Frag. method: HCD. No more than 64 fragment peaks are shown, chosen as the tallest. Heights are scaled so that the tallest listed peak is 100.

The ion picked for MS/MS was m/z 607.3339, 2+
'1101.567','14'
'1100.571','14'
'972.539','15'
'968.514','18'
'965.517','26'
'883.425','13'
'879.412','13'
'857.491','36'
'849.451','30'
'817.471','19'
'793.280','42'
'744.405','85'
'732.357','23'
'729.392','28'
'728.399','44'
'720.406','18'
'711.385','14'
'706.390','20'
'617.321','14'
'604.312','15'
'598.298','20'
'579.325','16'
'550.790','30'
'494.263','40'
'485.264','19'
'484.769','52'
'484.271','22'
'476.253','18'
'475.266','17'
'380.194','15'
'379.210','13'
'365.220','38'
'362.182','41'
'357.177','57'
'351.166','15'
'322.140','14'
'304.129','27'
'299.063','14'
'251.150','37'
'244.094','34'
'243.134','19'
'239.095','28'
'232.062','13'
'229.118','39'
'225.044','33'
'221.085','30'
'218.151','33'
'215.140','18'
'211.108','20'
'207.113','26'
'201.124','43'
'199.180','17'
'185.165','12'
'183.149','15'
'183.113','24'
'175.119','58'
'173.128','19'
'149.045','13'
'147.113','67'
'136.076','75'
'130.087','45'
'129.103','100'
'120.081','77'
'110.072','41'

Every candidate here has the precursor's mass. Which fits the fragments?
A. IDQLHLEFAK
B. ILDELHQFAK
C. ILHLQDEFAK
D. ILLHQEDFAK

Option A. Matching b and y ions: 12 for A, 6 for B, 8 for C and 6 for D.

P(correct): 99%
Assignments: 110.072 (H immonium) | 120.081 (F immonium) | 129.103 (y1-H2O) | 130.087 (y1-NH3) | 147.113 (y1) | 201.124 (a2) | 211.108 (b2-H2O) | 215.140 (internal LE-CO) | 218.151 (y2) | 229.118 (b2) | 243.134 (internal LE) | 244.094 (internal DQ) | 251.150 (internal LH) | 357.177 (b3) | 362.182 (internal HLE-H2O) | 365.220 (y3) | 379.210 (internal QLH) | 380.194 (internal HLE) | 476.253 (y4-H2O) | 484.271 (y8-H2O^2) | 484.769 (y8-NH3^2) | 494.263 (y4) | 550.790 (y9^2) | 720.406 (b6) | 744.405 (y6) | 849.451 (b7) | 857.491 (y7) | 968.514 (y8-NH3) | 1100.571 (y9) | 1101.567 (y9 M+1)